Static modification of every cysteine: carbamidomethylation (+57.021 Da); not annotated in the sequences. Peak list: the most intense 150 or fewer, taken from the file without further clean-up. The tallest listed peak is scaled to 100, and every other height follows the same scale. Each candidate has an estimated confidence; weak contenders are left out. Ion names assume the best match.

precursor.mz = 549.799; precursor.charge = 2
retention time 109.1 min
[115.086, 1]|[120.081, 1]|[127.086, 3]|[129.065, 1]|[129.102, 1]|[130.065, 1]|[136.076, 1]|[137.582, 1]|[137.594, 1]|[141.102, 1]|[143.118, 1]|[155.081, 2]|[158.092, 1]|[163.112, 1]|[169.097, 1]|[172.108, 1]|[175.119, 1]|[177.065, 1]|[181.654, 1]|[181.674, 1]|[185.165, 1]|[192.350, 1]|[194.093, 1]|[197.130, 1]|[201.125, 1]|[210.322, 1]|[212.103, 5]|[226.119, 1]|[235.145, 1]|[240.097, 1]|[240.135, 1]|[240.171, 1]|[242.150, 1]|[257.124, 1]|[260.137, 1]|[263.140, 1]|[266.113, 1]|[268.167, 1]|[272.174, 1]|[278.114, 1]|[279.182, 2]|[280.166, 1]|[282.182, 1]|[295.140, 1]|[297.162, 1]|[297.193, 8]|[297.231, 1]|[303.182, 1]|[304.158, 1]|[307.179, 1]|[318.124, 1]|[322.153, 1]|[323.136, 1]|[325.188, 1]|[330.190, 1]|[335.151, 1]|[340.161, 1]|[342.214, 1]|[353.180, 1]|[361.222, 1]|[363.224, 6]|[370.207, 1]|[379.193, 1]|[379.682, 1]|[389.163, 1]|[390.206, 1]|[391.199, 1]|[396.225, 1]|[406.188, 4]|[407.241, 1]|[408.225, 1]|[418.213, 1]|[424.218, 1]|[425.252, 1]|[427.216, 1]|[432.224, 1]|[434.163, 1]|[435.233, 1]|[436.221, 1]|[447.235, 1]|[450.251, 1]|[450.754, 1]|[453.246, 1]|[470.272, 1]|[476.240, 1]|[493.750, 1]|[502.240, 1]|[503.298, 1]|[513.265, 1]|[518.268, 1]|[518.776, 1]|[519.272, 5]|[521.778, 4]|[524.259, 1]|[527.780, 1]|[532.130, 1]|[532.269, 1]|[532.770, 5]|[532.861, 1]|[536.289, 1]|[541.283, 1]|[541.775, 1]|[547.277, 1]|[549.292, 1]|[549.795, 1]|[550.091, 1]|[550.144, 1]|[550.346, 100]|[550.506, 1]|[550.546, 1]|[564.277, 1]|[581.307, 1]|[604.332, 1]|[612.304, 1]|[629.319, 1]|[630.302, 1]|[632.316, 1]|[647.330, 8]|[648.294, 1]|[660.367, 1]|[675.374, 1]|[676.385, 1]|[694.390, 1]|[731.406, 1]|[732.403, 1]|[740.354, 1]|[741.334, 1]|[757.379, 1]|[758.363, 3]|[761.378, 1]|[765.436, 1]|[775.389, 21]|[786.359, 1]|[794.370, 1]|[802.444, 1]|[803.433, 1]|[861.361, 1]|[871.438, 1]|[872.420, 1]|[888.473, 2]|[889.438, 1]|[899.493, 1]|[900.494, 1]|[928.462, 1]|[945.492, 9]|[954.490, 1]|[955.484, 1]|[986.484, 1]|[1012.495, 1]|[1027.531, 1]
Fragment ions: 175.119 = y1; 361.222 = y3; 476.240 = y4; 547.277 = y5; 660.367 = y6; 731.406 = y7; 802.444 = y8; 899.493 = y9; 450.251 = y9++; 129.065 = b2; 158.092 = y1-NH3; 172.108 = a3; 541.283 = precursor-NH3++; 549.795 = precursor++; 450.754 = y9++ isotope; 900.494 = y9 isotope
Best candidate: AGAPAALADSVR 90%
Modifications: none; Monoisotopic mass: 1097.5829 Da; Explained intensity: 4%; Bonds covered: 9 of 11; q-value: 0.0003; From protein: Probable monoacyl phosphatidylinositol tetramannoside-binding protein LpqW (lpqW, P9WGU7)
Another precursor seems to contribute: GPGIQQLACR, charge 2, m/z 550.29; its peaks: 155.081 = b2; 212.103 = b3; 325.188 = b4; 335.151 = y2; 406.188 = y3; 453.246 = b5; 519.272 = y4; 581.307 = b6; 647.330 = y5; 694.390 = b7; 775.389 = y6; 888.473 = y7; 945.492 = y8

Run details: Species: Mycobacterium tuberculosis H37Rv. The sample was digested using trypsin. Spectra were acquired on Orbitrap Eclipse.